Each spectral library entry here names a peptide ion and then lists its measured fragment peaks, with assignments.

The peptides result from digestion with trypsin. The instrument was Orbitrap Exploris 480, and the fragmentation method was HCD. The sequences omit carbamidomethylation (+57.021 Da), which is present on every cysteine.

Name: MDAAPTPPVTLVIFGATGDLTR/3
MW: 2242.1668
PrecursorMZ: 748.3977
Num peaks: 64
102.055 25
104.053 14 M immonium
120.081 50 F immonium
136.076 18
171.113 6
175.119 13 y1+
183.077 13
183.149 38
199.071 26
201.087 22
211.144 41
217.082 16
228.133 7
247.075 25 b2+
258.108 12 internal-DAA
261.158 8
294.181 12 internal-PPV
312.120 34
314.133 9
318.111 52 b3+
324.228 23
330.129 27
347.206 8
361.155 11 a4+
389.148 31 b4+
389.249 9 y3+
407.264 13
425.276 12
426.272 6
427.179 32
492.283 8 internal-PTPPV
508.317 7
540.262 27
561.299 33 y5+
574.377 6
583.369 10
583.870 26
587.247 10 b6+
607.384 12 internal-PPVTLV
653.353 7
662.343 26 y6+
663.355 7
670.425 59
706.417 7
733.388 27 y7+
741.460 49
790.404 96 y8+
792.424 6
805.480 23
828.973 17 y16++
842.507 100
918.574 9
937.473 76 y9+
955.593 48
963.463 12 b10-H2O+
981.475 8 b10+
1050.560 39 y10+
1068.675 10
1069.680 11
1094.559 16 b11+
1165.737 51
1166.733 76
1193.631 17 b12+
1306.714 7 b13+
Reliability: 0.99

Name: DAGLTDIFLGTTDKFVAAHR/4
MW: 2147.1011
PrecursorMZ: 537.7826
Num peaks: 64
101.071 8 internal-AG-CO
102.055 19
110.071 9 H immonium
118.447 7
120.081 100 F immonium
120.091 8
129.066 24 internal-AG
129.102 30
130.086 12
143.118 47 internal-GL-CO
147.113 25
156.560 7
159.076 93 a2+
159.091 9
171.113 27 internal-GL
171.738 7
175.119 19 y1+
185.093 7
187.071 33 b2+
197.130 9 internal-LT-H2O
199.180 7
201.123 31 internal-DI-CO
214.960 6
215.138 7 internal-LT
217.080 16 internal-TD
218.149 7
229.118 20 internal-DI
233.165 10 internal-IF-CO
240.098 15
244.093 30 b3+
261.158 9 internal-IF
263.099 7
330.167 12 internal-LTD
357.177 10 b4+
383.214 9 y3+
417.196 7
420.221 7
454.251 26 y4+
517.301 8
553.318 16 y5+
573.803 12
588.336 23
592.814 8 y11-H2O++
601.814 32 y11++
620.342 13
641.815 8
658.357 27 y12++
668.330 17 b7-H2O+
669.323 10
677.337 18
686.340 10 b7+
700.395 11 y6+
731.893 22 y13++
733.422 12
750.389 7
788.432 15 y14++
828.491 11 y7+
846.505 19
896.969 10
897.520 9
943.516 9 y8+
961.537 26
962.528 11
1203.648 7
Reliability: 0.99